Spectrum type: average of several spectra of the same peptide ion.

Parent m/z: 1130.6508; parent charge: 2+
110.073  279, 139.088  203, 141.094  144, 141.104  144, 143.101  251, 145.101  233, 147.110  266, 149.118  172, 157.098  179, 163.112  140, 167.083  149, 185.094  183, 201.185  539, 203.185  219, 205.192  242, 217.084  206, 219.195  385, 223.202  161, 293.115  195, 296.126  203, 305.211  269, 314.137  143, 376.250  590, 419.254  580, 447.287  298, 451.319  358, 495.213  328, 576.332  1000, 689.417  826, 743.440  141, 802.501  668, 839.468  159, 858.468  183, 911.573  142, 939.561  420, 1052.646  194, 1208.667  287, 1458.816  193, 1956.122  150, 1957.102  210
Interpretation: [iTRAQ8plex]-AAEIIHIGQAIMEQK[iTRAQ8plex] (secure)
Modified residues: an iTRAQ 8-plex tag on the N-terminus and an iTRAQ 8-plex tag on K15; Monoisotopic mass: 2259.2870 Da; Explained intensity: 49%; Source protein: Soluble pyridine nucleotide transhydrogenase (sthA, P27306)
Annotation:
mz,ion
110.073,imm(H)
305.211,tag ion
376.250,b1
447.287,b2
451.319,y1
576.332,b3
689.417,b4
802.501,b5
839.468,y4
911.573,a6
939.561,b6
1052.646,b7
1208.667,y8
1458.816,y10

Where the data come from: Source species: Escherichia coli. The method of fragmentation was HCD.